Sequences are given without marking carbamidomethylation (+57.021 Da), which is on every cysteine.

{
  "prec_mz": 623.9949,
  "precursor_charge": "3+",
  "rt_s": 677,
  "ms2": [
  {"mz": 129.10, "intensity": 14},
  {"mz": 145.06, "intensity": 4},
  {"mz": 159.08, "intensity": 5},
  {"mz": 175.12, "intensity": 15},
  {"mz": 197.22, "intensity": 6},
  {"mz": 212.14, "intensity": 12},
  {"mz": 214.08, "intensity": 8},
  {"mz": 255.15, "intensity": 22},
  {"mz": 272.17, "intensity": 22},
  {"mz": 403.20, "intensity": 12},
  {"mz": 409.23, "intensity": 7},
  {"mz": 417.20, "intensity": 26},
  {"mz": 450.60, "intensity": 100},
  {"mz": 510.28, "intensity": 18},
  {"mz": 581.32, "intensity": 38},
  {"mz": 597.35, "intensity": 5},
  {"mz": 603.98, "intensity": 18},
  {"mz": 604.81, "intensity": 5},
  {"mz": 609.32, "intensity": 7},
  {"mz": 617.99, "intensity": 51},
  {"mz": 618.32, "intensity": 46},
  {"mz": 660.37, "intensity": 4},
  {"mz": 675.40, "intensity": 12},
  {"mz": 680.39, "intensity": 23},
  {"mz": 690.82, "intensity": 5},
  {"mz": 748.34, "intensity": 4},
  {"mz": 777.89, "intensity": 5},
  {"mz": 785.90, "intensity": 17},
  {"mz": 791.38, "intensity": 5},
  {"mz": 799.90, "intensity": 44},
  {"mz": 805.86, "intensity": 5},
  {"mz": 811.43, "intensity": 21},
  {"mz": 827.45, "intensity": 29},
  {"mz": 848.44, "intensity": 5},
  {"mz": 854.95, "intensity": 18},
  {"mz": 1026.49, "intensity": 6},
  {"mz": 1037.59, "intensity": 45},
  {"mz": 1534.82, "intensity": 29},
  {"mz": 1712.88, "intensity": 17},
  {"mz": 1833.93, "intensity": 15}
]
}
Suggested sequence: GSSSSDRRPIFVATHPR
Confidence in the match: 99%
Formula: C79H128N28O25
Theoretical neutral mass: 1868.9605 Da
Precursor error: +1.2 ppm
Matched intensity: 66%
Backbone bonds with an ion: 11 of 16
Order taken from the database: G1-S2, S3-D6, P9-I10
Explained peaks: 175.12 is y(1); 272.17 is y(2); 409.23 is y(3); 510.28 is y(4); 581.32 is y(5); 680.39 is y(6); 827.45 is y(7); 1037.59 is y(9); 597.35 is y(10)²⁺; 675.40 is y(11)²⁺; 145.06 is b(2); 417.20 is b(8)²⁺; 799.90 is b(15)²⁺; 848.44 is b(16)²⁺; 255.15 is y(2)-NH3; 1534.82 is y(13)-NH3; 811.43 is y(14)-NH3²⁺; 854.95 is y(15)-NH3²⁺; 214.08 is b(3)-H2O; 1026.49 is b(10)-NH3; 791.38 is b(15)-NH3²⁺; 617.99 is prec-H2O³⁺; 618.32 is prec-NH3³⁺

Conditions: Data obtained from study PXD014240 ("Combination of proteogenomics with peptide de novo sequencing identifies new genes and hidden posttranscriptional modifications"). Sample origin: Sordaria macrospora. The sample: strain: R19027 (wild type); genotype: wild type; genome: PRJNA391581; material: mycelium; time: 7 days; medium: BMM liquid medium; method: trypsin digestion, pH 8. The peptides come from proteins digested with trypsin.